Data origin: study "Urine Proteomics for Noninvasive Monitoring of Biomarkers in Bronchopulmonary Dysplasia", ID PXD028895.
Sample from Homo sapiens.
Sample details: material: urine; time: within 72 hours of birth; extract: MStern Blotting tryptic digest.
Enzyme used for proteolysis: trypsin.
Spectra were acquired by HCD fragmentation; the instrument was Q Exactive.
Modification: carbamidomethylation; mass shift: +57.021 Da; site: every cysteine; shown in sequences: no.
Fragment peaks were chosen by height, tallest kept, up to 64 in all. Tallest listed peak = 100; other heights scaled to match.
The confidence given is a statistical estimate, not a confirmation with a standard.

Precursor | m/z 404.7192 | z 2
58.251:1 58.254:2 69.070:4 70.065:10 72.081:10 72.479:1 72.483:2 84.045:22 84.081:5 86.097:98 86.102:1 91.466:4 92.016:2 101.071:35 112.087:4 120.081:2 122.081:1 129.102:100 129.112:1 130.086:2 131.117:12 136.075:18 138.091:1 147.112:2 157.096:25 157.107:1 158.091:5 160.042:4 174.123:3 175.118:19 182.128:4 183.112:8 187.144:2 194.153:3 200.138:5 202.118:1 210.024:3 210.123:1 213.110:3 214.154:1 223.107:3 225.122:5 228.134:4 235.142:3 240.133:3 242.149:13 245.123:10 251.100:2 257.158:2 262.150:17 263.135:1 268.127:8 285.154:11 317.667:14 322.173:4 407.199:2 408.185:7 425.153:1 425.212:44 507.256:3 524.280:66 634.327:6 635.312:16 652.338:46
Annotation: 175.118 = y1 +R, 262.150 = y2 +S, 425.212 = y3 +Y, 524.280 = y4 +V, 652.338 = y5 +Q, 157.096 = b2 +VG, 285.154 = b3 +Q, 157.107 = y1-H2O, 158.091 = y1-NH3, 245.123 = y2-NH3, 407.199 = y3-H2O, 408.185 = y3-NH3, 507.256 = y4-NH3, 635.312 = y5-NH3, 317.667 = y5-H2O++, 268.127 = b3-NH3, 129.102 = a2, 257.158 = a3, 200.138 = QV-CO internal, 223.107 = YS-CO internal, 228.134 = QV internal, 251.100 = YS internal, 72.081 = V immonium, 84.045 = Q-NH3 immonium, 101.071 = Q immonium, 112.087 = R-NH3 immonium, 129.112 = R immonium, 136.075 = Y immonium
Candidate: VGQVYSR
Match probability: 0.45
Alternative assignments: VGQYVSR 0.25
The order of two neighbouring residues is in doubt.